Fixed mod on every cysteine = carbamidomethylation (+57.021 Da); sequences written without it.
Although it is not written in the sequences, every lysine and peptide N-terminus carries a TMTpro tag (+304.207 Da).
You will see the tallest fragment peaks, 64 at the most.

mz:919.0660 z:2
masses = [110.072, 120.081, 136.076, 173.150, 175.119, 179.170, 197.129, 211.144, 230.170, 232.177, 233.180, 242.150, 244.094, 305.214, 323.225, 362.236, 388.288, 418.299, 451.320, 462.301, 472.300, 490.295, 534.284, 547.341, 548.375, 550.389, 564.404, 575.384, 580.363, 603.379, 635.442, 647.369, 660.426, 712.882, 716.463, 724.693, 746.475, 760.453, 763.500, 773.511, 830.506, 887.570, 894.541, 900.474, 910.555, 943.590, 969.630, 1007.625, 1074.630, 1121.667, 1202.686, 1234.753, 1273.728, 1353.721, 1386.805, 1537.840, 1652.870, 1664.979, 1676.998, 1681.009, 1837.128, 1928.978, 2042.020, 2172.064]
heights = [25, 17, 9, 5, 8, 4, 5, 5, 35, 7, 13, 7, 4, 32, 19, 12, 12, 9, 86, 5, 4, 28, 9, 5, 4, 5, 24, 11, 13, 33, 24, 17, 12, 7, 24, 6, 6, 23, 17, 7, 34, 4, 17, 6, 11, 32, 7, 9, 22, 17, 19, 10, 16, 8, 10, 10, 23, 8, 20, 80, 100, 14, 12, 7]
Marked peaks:
  242.150 QI internal
  305.214 whole tag
  362.236 b1
  451.320 y1
  462.301 a2
  490.295 b2
  564.404 y2
  575.384 a3
  603.379 b3
  635.442 y3
  716.463 b4
  746.475 y4-NH3
  763.500 y4
  830.506 b5
  894.541 y5
  910.555 parent-NH3^2
  943.590 b6
  1007.625 y6
  1074.630 b7
  1121.667 y7
  1202.686 b8
  1234.753 y8
  1273.728 b9
  1386.805 b10
  1837.128 parent
Plausible peptides:
  GQILNLMQALK, secure, 99%
Molecular formula: C70[13C]14H147N17[15N]4O21S | Calculated mass: 1836.1152 Da | Explained intensity: 56% | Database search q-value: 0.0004 | Protein: Phosphatidylinositol 4-kinase type 2 (PI4K2A, A0A9F2N8P2) | Position in protein: 448-458 | Species: Python bivittatus

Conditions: The sample is from Python bivittatus. The sample: material: heart ventricle tissue; mixed: pooled feeding timepoints (TMT multiplex). The proteins had been digested by trypsin. Note that the instrument was Q Exactive HF-X. Fragments with a clear isotope pattern were recalculated as singly charged ions.